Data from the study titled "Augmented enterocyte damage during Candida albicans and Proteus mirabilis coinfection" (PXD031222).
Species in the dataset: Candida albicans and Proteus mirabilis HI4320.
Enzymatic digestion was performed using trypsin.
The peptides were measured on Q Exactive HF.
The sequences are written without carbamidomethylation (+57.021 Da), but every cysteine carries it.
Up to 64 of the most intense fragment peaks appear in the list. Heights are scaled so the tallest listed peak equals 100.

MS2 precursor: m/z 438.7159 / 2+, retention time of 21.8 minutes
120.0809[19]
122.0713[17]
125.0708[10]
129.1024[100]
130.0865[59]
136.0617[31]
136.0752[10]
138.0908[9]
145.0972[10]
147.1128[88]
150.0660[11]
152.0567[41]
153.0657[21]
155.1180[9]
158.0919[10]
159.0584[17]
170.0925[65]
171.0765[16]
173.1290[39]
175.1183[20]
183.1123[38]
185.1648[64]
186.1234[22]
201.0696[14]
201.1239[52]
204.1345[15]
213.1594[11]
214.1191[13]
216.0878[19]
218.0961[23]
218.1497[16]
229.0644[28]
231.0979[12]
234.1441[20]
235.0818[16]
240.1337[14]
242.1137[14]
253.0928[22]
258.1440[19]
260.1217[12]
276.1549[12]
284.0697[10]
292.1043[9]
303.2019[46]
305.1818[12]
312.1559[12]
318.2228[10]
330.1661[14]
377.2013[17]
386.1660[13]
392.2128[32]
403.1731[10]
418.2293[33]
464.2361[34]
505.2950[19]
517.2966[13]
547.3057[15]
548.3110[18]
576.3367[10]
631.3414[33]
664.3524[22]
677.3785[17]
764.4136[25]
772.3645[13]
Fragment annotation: y(1) 147.1128, y(3) 303.2019, y(4) 418.2293, y(5) 517.2966, y(6) 631.3414, y(1)-H2O 129.1024, y(1)-NH3 130.0865, b(2)-NH3 229.0644, a(2) 218.0961, int NVDG 386.1660
Proposed peptide: NMNVDGVK - high
From protein: serine-type D-Ala-D-Ala carboxypeptidase (dacC, B4ET08); Protein positions: 228-235; Residues whose order the peaks leave open: N1-M2, G6-V7